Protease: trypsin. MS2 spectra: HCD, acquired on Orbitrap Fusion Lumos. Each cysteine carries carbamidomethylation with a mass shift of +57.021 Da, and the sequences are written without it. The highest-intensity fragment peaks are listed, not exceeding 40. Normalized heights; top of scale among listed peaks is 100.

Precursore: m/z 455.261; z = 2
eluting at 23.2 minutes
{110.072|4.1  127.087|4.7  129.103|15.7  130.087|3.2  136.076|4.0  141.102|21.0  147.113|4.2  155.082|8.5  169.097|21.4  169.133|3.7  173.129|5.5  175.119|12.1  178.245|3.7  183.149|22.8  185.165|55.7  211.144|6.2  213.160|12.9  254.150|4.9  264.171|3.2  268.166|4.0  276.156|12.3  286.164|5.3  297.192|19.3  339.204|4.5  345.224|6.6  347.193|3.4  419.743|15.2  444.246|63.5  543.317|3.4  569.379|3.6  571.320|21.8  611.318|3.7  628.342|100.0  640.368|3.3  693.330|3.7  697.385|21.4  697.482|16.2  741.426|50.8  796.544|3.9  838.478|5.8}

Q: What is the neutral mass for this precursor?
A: 908.507 Da, i.e. (m/z − 1.00728) × 2.

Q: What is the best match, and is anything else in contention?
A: APIGPEAVR 99%

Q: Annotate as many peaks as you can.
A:
175.119,y1
345.224,y3
571.320,y5
286.164,y5^2
628.342,y6
741.426,y7
838.478,y8
419.743,y8^2
169.097,b2
339.204,b4
611.318,y6-17
264.171,b3-18
141.102,a2
127.087,int(GP-28)
155.082,int(GP)
183.149,int(PI-28)
211.144,int(PI)
268.166,int(PIG)
Probably mixed in: LVGPVPAKE (2+), giving b2 213.160, y2 276.156, y3 347.193, y4 444.246, y5 543.317, y6 640.368, y7 697.385